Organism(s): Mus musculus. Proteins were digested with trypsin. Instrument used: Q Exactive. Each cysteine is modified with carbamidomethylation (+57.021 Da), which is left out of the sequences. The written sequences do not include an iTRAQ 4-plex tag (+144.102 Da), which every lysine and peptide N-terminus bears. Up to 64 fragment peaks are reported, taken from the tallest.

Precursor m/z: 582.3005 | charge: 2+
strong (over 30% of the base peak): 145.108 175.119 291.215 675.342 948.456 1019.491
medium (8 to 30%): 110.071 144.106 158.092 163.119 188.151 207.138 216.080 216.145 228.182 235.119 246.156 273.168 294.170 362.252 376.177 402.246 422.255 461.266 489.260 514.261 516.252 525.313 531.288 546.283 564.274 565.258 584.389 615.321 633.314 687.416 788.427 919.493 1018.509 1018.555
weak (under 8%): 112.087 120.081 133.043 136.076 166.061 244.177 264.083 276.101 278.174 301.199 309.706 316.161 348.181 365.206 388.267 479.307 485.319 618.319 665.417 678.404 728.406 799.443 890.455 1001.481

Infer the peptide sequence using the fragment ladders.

Charge 2+ and m/z 582.3005 put the neutral mass of the precursor at 1162.586 Da.

y-ion ladder, read starting at the C-terminus, from H2O plus a proton (19.018):
y1 175.119: +156.101 = R
y2 246.156: +71.037 = A
y? 531.288: +285.132 = a gap that fits E + R, or V + W (order open)
y? 618.319: +87.031 = S
y? 675.342: +57.023 = G
y? 788.427: +113.085 = L/I
y? 948.456: +160.029 = C(+57.02)
From the last y ion up to MH+: 215.14 = A with the terminal +144.10

b series read N-terminus first; origin at a proton (1.007):
b1 216.145: +215.138 = A with the terminal +144.10
b2 376.177: +160.032 = C(+57.02)
b3 489.260: +113.083 = L/I
b4 546.283: +57.023 = G
b5 633.314: +87.031 = S

That gives ACLGS<285.132>AR; these steps do not settle the rest. Mass does not tell L from I, so L stands for either.

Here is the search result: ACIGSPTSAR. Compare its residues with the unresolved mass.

Gap 285.132 -> PTS (285.132)
Its calculated mass is 1162.589 Da, and the precursor gives 1162.586.

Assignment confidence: very strong
Fragment matches: y1 175.12 | y2 246.16 | y5 531.29 | y6 618.32 | y7 675.34 | y8 788.43 | y9 948.46 | b1 216.15 | b2 376.18 | b3 489.26 | b4 546.28 | b5 633.31 | y1-NH3 158.09 | y3-NH3 316.16 | y5-NH3 514.26 | a1 188.15 | a2 348.18 | a3 461.27 | imm. R-NH3 112.09 | imm. C(cam) 133.04 | tag ion 145.11